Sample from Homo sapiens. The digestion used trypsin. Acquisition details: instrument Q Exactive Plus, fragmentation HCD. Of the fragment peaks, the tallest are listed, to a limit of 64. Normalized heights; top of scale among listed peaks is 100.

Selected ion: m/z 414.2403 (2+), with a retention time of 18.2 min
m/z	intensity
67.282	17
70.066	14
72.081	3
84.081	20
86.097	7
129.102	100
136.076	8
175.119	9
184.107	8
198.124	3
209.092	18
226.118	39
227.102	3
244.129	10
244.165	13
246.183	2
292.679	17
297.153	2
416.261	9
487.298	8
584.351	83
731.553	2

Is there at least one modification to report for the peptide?
No, none.

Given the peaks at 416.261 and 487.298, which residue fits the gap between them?
Between the peaks lies a gap of 71.037, matching alanine (A), for which the residue mass is 71.037.

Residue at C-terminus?
Residue: arginine (R).

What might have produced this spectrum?
DKPAQIR, 0.98

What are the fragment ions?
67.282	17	?
70.066	14	P immonium
72.081	3	?
84.081	20	K-NH3 immonium
86.097	7	L/I immonium
129.102	100	?
136.076	8	?
175.119	9	y1
184.107	8	?
198.124	3	?
209.092	18	?
226.118	39	b2-H2O
227.102	3	b2-NH3
244.129	10	b2
244.165	13	?
246.183	2	?
292.679	17	y5++
297.153	2	int(PAQ)
416.261	9	y3
487.298	8	y4
584.351	83	y5
731.553	2	?

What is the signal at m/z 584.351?
m/z 584.351 is labelled y5, which refers to the last 5 residues (PAQIR), charge 1+.